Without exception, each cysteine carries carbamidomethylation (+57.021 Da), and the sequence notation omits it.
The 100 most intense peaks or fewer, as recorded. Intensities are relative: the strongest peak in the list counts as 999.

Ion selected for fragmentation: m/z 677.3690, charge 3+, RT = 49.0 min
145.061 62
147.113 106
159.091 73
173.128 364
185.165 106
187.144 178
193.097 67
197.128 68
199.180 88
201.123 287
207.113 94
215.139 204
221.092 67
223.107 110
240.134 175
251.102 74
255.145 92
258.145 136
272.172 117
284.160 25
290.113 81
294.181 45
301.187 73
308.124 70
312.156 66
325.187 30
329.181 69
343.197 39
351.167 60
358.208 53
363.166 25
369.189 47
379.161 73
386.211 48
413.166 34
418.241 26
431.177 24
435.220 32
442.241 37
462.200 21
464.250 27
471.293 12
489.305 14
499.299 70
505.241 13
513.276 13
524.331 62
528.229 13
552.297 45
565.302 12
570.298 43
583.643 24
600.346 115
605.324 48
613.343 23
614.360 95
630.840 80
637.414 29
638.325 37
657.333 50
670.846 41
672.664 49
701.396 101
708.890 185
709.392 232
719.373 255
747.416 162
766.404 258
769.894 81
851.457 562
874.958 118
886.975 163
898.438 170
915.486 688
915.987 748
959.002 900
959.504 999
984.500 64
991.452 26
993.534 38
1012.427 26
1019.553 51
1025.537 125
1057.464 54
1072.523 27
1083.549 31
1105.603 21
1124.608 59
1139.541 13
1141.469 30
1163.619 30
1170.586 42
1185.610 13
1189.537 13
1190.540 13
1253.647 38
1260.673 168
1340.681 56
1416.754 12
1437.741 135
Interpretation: ISGAGIDRPPYGVFTINPR
Estimated confidence: 0.99
Modified residues: none
Theoretical neutral mass: 2029.0745 Da
Intensity explained: 68%
Bond coverage: 12 of 18
Protein match: Desmoglein 4 (DSG4, A0A452G0D9)
Position in protein: 87-105
Species: Capra hircus
Order not shown by the fragments: G5-D7, P10-V13, P18-R19
Assigned peaks: internal-SG (145.061); a2 (173.128); internal-TI-CO (187.144); internal-YG-CO (193.097); internal-TI-H2O (197.128); b2 (201.123); internal-TI (215.139); internal-YG (221.092); b3-H2O (240.134); y2-NH3 (255.145); b3 (258.145); y2 (272.172); a4 (301.187); internal-INP (325.187); b4 (329.181); y3-NH3 (369.189); y3 (386.211); internal-GIDR (442.241); y4 (499.299); y5 (600.346); y11++ (630.840); y12++ (708.890); y12++ iso1 (709.392); y6 (747.416); b15++ (766.404); y15++ (851.457); y16++ (886.975); y17++ (915.486); y17++ iso1 (915.987); y18++ (959.002); y18++ iso1 (959.504); y10 (1163.619); y11 (1260.673)

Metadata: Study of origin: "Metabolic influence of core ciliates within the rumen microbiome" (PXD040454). The sample comes from Capra hircus. Sample details: material: rumen fluid. For digestion, trypsin was used. Instrument: Q Exactive HF.